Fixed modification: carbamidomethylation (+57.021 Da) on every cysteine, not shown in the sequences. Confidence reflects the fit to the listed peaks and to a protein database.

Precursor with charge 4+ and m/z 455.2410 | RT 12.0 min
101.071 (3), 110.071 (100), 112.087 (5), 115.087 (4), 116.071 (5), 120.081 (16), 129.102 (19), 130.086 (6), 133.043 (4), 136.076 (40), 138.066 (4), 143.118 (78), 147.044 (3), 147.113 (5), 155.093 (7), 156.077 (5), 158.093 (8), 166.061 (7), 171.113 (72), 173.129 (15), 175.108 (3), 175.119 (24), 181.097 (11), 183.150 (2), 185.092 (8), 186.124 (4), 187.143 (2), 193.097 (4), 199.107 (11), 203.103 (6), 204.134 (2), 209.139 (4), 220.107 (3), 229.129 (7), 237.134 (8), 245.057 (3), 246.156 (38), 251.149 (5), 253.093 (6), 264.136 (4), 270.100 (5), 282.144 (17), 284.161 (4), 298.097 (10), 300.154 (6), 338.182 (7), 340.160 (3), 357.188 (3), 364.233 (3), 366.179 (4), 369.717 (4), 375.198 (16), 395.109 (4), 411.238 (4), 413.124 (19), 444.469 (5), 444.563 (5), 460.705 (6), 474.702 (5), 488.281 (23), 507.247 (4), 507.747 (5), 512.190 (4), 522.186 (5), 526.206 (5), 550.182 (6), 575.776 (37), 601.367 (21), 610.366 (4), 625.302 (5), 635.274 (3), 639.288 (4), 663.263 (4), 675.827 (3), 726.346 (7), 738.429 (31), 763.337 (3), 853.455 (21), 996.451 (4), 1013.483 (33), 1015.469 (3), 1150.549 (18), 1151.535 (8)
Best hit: VAVPTTVHCDHLIEAR, probability 99%
Error: +5.2 ppm; Share of listed intensity explained: 75%; Observed mass: 1816.935 Da
Explained peaks: 175.119 y1+, 246.156 y2+, 375.198 y3+, 488.281 y4+, 601.367 y5+, 738.429 y6+, 369.717 y6++, 853.455 y7+, 1013.483 y8+, 507.247 y8++, 1150.549 y9+, 575.776 y9++, 625.302 y10++, 675.827 y11++, 171.113 b2+, 158.093 y1-NH3+, 229.129 y2-NH3+, 357.188 y3-H2O+, 996.451 y8-NH3+, 143.118 a2+, 175.108 TT-CO internal, 181.097 PT-H2O internal, 185.092 TT-H2O internal, 199.107 PT internal, 203.103 TT internal, 209.139 VH-CO internal, 237.134 VH internal, 251.149 HL internal, 253.093 DH internal, 270.100 HC-CO internal, 282.144 PTT-H2O internal, 298.097 HC internal, 300.154 PTT internal, 338.182 TVH internal, 364.233 HLI internal, 366.179 DHL internal, 413.124 HCD internal, 512.190 VHCD internal, 526.206 CDHL internal, 550.182 HCDH internal, 110.071 H immonium, 112.087 R-NH3 immonium, 133.043 C(cam) immonium, 507.747 y8++ M+1

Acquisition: The study covers Rattus norvegicus and Clonorchis sinensis. enzyme=trypsin. Instrument: LTQ Orbitrap Elite.